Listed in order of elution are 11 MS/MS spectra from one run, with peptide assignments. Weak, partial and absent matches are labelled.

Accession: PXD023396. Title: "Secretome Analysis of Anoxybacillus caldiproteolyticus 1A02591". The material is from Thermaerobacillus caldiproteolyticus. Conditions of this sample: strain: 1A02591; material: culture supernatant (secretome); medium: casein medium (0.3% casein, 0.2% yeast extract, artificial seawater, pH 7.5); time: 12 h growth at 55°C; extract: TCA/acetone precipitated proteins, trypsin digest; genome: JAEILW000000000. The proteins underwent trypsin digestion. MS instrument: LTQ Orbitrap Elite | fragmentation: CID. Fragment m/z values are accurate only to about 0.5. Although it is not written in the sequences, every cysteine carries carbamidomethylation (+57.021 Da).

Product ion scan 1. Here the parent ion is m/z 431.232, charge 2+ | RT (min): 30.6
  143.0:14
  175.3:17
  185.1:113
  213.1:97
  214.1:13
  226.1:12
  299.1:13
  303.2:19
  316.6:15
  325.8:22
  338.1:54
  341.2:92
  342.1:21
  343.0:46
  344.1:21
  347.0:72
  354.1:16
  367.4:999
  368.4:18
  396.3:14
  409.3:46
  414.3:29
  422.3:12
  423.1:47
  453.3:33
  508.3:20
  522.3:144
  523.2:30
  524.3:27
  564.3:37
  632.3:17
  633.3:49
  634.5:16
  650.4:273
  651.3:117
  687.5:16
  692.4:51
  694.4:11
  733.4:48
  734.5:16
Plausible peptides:
  GAPQVAYR [secure, 99%]
Formula: C38H60N12O11
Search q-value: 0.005
Taxon: Thermaerobacillus caldiproteolyticus
Termini: one end was not made by the enzyme
What each peak is:
- y6++, 367.4
- y2, 338.1
- y6, 733.4
- y3, 409.3
- b5, 453.3
- b6, 524.3
- y4, 508.3
- y6 13C, 734.5

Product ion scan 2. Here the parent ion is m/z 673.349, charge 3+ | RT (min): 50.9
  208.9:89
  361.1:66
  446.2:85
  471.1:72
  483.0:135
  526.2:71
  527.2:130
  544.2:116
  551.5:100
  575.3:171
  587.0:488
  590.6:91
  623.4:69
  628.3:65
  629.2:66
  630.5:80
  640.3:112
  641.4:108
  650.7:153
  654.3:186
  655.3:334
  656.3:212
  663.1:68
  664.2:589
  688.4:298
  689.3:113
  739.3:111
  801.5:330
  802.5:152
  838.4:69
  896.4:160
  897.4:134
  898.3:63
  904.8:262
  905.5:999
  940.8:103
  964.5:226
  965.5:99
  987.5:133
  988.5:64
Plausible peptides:
  HAPNFTAVTNPTVNSYKR isolated at M+1 [favoured, 65%]
  other [outside chance, 35%]
What each peak is:
- y16++, 905.5
- y8, 964.5
- y8++, 483.0
- b10++, 527.2
- y11++ or a6, 640.3
- b7, 739.3
- y17++, 940.8
- y8 13C, 965.5
- y10++, 590.6
- b2, 208.9
- b8, 838.4

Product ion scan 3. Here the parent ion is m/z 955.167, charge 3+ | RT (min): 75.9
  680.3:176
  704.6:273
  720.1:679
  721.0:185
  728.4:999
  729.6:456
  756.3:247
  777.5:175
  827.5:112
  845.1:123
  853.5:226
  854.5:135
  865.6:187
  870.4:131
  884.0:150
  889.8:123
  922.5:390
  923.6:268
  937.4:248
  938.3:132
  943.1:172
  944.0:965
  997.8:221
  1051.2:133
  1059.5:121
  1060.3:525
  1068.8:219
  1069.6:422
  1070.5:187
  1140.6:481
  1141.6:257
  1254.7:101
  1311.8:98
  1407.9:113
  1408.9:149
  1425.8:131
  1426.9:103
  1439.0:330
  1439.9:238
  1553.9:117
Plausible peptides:
  QLELDRDKVNVN(deam)GGAIAFGHPLGASGAR [probable, 85%]
  other [outside chance, 15%]
Formula: C123H199N39O40
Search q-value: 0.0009
Taxon: Thermaerobacillus caldiproteolyticus
What each peak is:
- y8, 728.4
- y16++, 720.1
- y12, 1140.6
- y8 13C, 729.6
- y11, 1069.6
- y10, 922.5
- y16, 1439.0
- y10 13C, 923.6
- y12 13C, 1141.6
- y16 13C, 1439.9
- b16-H2O++ or b7-NH3, 853.5
- y21++, 997.8
- b20++, 1068.8
- y9, 865.6
- y11 13C, 1070.5
- y17++, 777.5
- y19++, 884.0
- b7, 870.4
- b12, 1425.8
- y17, 1553.9
- b12 13C, 1426.9
- y26++, 1311.8

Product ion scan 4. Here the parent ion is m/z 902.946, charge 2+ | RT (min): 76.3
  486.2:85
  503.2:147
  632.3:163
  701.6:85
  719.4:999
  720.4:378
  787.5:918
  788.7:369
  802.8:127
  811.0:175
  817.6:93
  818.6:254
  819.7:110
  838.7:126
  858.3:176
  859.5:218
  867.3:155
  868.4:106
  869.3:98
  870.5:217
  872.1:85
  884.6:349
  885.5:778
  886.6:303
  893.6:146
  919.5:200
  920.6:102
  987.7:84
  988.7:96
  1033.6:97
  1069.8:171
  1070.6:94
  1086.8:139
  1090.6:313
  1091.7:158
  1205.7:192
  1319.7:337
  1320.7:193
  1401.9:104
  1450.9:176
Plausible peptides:
  ALGLMNDGNTVSENITR [secure, 99%]
Formula: C73H125N23O28S
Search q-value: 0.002
Taxon: Thermaerobacillus caldiproteolyticus
Termini: one end was not made by the enzyme
What each peak is:
- y6, 719.4
- y6 13C, 720.4
- y12, 1319.7
- y10, 1090.6
- y7, 818.6
- y8, 919.5
- y12 13C, 1320.7
- y11, 1205.7
- y13, 1450.9
- y15++, 811.0
- y5, 632.3
- y10 13C, 1091.7
- y4, 503.2
- b11, 1086.8
- y7 13C, 819.7
- y8 13C, 920.6
- y9, 1033.6
- b5, 486.2
- b10, 987.7

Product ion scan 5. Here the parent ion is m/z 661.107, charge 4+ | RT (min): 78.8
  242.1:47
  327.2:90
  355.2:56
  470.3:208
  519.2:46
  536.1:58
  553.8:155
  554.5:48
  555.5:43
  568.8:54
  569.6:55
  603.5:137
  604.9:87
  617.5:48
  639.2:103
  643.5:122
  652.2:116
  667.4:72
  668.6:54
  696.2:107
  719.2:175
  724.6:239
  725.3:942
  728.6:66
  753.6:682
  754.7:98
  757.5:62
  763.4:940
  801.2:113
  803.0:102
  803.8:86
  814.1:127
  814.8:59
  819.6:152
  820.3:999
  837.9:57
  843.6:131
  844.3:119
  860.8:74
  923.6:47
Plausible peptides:
  IAGLDPEKVNVN(deam)GGAVALGHPIGASGAR [probable, 95%]
Formula: C114H189N35O37
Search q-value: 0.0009
Taxon: Thermaerobacillus caldiproteolyticus
What each peak is:
- y24+++, 763.4
- y17++, 753.6
- b5, 470.3
- b15++, 719.2
- y12++, 553.8
- y13++, 603.5
- y27+++, 843.6
- y16++, 696.2
- y14++, 639.2
- y18++, 803.0
- a4, 327.2
- b18++, 860.8
- y15++, 667.4
- b4, 355.2
- b11++, 568.8
- b9, 923.6
- b3, 242.1
- b10++, 519.2

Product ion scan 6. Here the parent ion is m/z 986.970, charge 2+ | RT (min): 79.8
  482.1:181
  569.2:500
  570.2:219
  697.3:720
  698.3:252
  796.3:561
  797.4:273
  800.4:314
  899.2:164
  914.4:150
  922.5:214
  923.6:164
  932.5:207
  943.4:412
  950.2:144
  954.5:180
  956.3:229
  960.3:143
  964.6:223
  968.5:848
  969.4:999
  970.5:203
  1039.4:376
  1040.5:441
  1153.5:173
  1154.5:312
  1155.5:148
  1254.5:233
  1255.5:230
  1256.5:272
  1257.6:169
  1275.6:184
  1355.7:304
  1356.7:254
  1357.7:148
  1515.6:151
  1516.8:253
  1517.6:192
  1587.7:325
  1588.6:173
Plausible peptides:
  LTGIACTTN(deam)GWVQSYGSR isolated at M+1 [probable, 85%]
  other [outside chance, 15%]
Formula: C84H130N24O29S
Taxon: Thermaerobacillus caldiproteolyticus
What each peak is:
- y6, 697.3
- y7, 796.3
- y5, 569.2
- y9, 1039.4
- y14, 1587.7
- b8-H2O, 800.4
- y10, 1154.5
- y7 13C, 797.4
- y13, 1516.8
- y6 13C, 698.3
- y11, 1255.5
- y5 13C, 570.2
- y13 13C, 1517.6
- b12, 1275.6
- y4, 482.1
- y14 13C, 1588.6
- y10 13C, 1155.5

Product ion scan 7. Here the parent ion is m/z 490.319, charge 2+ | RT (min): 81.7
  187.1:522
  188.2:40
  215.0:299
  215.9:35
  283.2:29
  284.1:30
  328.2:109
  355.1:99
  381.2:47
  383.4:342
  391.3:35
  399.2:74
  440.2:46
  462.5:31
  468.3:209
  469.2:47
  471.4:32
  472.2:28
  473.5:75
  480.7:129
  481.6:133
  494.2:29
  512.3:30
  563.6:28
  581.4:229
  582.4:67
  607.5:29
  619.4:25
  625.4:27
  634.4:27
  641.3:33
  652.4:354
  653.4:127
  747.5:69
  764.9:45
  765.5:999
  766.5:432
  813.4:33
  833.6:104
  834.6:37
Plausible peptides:
  TILALLAHK [secure, 99%]
Formula: C46H82N12O11
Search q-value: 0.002
Taxon: Thermaerobacillus caldiproteolyticus
Termini: one end was not made by the enzyme
What each peak is:
- y7, 765.5
- a2, 187.1
- y7 13C, 766.5
- y6, 652.4
- y7++, 383.4
- b2, 215.0
- y5, 581.4
- y4, 468.3
- prec-H2O++, 481.6
- y6 13C, 653.4
- b3, 328.2
- b8, 833.6
- y3, 355.1
- b4, 399.2
- y7-H2O, 747.5
- y5 13C, 582.4
- b4-H2O, 381.2
- y4 13C, 469.2
- b8 13C, 834.6
- y2, 284.1
- b5, 512.3
- b5-H2O, 494.2
- b6-H2O, 607.5
- b6, 625.4
- y6-H2O, 634.4

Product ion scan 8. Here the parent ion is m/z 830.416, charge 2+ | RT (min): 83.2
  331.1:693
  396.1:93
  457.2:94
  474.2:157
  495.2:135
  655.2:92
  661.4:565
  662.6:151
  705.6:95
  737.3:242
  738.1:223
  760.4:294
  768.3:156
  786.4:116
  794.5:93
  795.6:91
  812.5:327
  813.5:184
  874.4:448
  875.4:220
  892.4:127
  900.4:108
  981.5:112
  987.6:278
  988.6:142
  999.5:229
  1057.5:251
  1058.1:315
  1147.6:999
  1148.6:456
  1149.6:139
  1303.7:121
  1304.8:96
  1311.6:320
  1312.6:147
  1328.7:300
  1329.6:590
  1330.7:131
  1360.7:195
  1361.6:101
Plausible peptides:
  AN(deam)LGGVCLNVGCIPSK [probable, 90%]
Formula: C69H118N20O23S2
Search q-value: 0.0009
Taxon: Thermaerobacillus caldiproteolyticus
What each peak is:
- y10, 1147.6
- y3, 331.1
- b13, 1329.6
- y6, 661.4
- y10 13C, 1148.6
- y8, 874.4
- b13-H2O, 1311.6
- y7, 760.4
- y9, 987.6
- y14++, 737.3
- b10, 999.5
- y8 13C, 875.4
- y13, 1360.7
- b8-H2O, 768.3
- y9 13C, 988.6
- b6-H2O, 495.2
- b13 13C, 1330.7
- y12, 1303.7
- b8, 786.4
- b10-H2O, 981.5
- b9, 900.4
- y13 13C, 1361.6
- y12 13C, 1304.8
- b5-H2O, 396.1
- b7-H2O, 655.2

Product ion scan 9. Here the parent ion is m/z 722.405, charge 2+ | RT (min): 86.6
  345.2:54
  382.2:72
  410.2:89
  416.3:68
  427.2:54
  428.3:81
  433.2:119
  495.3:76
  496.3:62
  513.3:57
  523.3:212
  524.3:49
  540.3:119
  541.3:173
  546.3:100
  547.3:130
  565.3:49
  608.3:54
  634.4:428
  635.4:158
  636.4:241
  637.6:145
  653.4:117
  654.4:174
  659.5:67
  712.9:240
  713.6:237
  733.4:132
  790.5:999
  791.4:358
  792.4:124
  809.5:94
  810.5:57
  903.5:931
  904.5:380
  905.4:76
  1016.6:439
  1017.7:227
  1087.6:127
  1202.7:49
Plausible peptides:
  LGAN(deam)AILGVSMAVAR [secure, 98%]
Formula: C62H110N18O19S
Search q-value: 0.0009
Taxon: Thermaerobacillus caldiproteolyticus
What each peak is:
- y8, 790.5
- y9, 903.5
- y10, 1016.6
- y6, 634.4
- y9 13C, 904.5
- y8 13C, 791.4
- b7-H2O, 636.4
- prec-H2O++, 713.6
- y10 13C, 1017.7
- b6-H2O, 523.3
- b7, 654.4
- b6, 541.3
- y6 13C, 635.4
- y7, 733.4
- y5, 547.3
- y11, 1087.6
- b5-H2O, 410.2
- b5, 428.3
- y4, 416.3
- b9, 810.5
- a6, 513.3
- y3, 345.2
- y12, 1202.7

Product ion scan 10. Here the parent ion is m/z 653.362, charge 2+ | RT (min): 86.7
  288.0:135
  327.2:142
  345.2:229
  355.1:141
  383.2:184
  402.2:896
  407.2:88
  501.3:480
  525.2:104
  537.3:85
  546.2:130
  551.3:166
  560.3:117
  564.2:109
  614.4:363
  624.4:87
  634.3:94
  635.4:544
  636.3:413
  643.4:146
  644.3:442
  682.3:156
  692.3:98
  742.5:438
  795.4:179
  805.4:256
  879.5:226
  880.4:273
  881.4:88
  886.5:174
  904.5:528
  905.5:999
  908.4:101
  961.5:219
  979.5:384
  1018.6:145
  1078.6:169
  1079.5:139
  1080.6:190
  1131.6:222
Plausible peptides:
  ADTIYQLVGGLR [secure, 99%]
Formula: C58H96N16O18
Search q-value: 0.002
Taxon: Thermaerobacillus caldiproteolyticus
Termini: one end was not made by the enzyme
What each peak is:
- y8, 905.5
- y4, 402.2
- b8, 904.5
- y5, 501.3
- prec-H2O++, 644.3
- y7, 742.5
- y6, 614.4
- b7, 805.4
- y3, 345.2
- b11, 1131.6
- b9, 961.5
- b4-H2O, 383.2
- b8-H2O, 886.5
- y9, 1018.6
- y3-H2O, 327.2
- b3, 288.0
- b5-H2O, 546.2
- y10++, 560.3
- b5, 564.2
- b6, 692.3

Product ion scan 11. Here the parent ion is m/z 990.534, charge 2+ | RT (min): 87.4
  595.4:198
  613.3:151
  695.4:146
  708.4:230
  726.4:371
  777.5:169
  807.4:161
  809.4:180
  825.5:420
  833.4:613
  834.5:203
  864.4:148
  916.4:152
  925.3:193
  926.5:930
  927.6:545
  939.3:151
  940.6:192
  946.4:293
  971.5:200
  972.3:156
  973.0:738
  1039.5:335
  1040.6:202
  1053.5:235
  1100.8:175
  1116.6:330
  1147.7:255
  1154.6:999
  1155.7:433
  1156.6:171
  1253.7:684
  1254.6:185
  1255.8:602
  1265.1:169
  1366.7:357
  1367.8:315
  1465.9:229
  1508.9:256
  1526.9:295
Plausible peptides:
  ELGDVVLVDIPQLENPTK isolated at M+1 [favoured, 80%]
  ELGDVVLVDIPQLEN(deam)PTK [outside chance, 5%]
Taxon: Thermaerobacillus caldiproteolyticus
What each peak is under the best match:
- y10, 1154.6
- y8, 926.5
- y11, 1253.7
- y8 13C, 927.6
- y10 13C, 1155.7
- b8, 825.5
- b7, 726.4
- y12, 1366.7
- y9, 1039.5
- y12 13C, 1367.8
- b10, 1053.5
- b7-H2O, 708.4
- y13, 1465.9
- y9 13C, 1040.6
- b6-H2O, 595.4
- b9, 940.6
- y11 13C, 1254.6
- b8-H2O, 807.4
- b6, 613.3